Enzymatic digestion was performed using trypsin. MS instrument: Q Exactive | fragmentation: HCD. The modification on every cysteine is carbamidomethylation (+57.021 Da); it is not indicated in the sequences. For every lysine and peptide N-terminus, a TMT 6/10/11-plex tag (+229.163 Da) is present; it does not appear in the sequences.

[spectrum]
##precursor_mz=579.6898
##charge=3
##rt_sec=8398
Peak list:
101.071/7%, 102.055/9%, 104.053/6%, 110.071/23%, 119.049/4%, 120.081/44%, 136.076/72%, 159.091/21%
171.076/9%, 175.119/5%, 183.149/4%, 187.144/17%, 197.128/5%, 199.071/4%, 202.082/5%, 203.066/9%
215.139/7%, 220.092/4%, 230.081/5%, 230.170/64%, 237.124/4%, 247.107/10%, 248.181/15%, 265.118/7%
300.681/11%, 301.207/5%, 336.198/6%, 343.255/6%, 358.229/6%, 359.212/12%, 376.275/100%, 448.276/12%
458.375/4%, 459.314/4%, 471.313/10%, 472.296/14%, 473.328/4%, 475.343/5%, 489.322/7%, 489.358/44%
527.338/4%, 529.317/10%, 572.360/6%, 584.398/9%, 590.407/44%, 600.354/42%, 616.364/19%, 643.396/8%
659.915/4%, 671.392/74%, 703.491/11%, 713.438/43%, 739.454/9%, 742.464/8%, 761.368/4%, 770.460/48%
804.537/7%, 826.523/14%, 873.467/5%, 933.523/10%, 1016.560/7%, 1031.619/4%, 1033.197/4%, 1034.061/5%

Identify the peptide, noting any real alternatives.
ELQAVYTLTLK 0.99

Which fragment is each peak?
101.071: imm(Q); 102.055: imm(E); 136.076: imm(Y); 187.144: int(TL-CO); 197.128: int(TL-H2O); 215.139: int(TL); 230.170: intact tag; 237.124: int(YT-CO); 247.107: int(YT-H2O); 265.118: int(YT); 359.212: b1; 376.275: y1; 472.296: b2; 489.358: y2; 572.360: a3; 590.407: y3; 600.354: b3; 643.396: a4; 671.392: b4; 703.491: y4; 742.464: a5; 770.460: b5; 804.537: y5; 933.523: b6; 1016.560: b7-H2O

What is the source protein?
FAT atypical cadherin 1 (Fat1, A0A1L1SQU7), residues 3215 to 3225.

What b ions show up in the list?
b1, b2, b3, b4, b5 and b6.

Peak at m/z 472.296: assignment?
The ion b2 gives the peak at m/z 472.296; it corresponds to the first 2 residues (EL), charge 1+.

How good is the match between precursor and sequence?
With a calculated m/z of 579.6903, the error comes to -0.8 ppm.